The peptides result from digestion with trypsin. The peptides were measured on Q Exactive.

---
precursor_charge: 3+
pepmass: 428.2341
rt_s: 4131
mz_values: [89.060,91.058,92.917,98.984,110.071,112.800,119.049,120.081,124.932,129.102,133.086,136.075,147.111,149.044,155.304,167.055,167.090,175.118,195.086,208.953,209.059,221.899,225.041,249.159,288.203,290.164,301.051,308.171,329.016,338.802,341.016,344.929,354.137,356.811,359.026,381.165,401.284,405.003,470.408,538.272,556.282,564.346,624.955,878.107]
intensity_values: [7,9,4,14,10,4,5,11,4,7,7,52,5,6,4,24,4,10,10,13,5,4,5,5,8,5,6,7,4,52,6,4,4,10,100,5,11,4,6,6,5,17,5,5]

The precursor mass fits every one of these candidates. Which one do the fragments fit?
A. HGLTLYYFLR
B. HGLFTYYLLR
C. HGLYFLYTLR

B: HGLFTYYLLR. Tally of matched b and y ions: 4 for A, 7 for B and 4 for C.

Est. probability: 0.99
What each peak is: immonium H at 110.071 | immonium F at 120.081 | immonium Y at 136.075 | a2+ at 167.090 | y1+ at 175.118 | b2+ at 195.086 | y2+ at 288.203 | b3-H2O+ at 290.164 | b3+ at 308.171 | y3+ at 401.284 | b5-H2O+ at 538.272 | b5+ at 556.282 | y4+ at 564.346